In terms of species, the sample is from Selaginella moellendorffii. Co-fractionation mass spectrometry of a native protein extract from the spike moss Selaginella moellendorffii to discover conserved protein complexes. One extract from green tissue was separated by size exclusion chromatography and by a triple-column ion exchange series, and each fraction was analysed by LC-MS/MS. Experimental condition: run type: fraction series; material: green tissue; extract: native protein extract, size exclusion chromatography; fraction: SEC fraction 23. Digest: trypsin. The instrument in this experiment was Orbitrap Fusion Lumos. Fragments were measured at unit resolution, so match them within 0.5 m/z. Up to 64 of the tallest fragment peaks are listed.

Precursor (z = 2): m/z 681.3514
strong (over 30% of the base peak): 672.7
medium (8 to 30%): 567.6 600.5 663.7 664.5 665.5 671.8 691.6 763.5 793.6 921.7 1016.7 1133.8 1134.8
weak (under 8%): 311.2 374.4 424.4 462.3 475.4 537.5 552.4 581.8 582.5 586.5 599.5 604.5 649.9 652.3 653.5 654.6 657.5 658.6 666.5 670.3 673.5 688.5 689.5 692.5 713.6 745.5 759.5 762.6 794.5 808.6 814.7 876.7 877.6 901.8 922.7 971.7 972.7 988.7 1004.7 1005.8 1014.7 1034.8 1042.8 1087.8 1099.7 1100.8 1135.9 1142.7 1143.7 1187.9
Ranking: {"QAQLQQQYAQR": "very high, 99%"}
Calculated mass: 1360.6848 Da
Error: +2.6 ppm
Share of listed intensity explained: 38%
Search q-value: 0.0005
Neutral mass: 1360.688 Da
Peak annotations:
m/z 374.4: y3
m/z 537.5: y4
m/z 665.5: y5
m/z 793.6: y6
m/z 921.7: y7
m/z 1034.8: y8
m/z 988.7: b8
m/z 1016.7: y8-H2O
m/z 311.2: b3-NH3
m/z 424.4: b4-NH3
m/z 552.4: b5-NH3
m/z 808.6: b7-NH3
m/z 672.7: prec-H2O^2
m/z 666.5: y5 isotope
m/z 794.5: y6 isotope
m/z 922.7: y7 isotope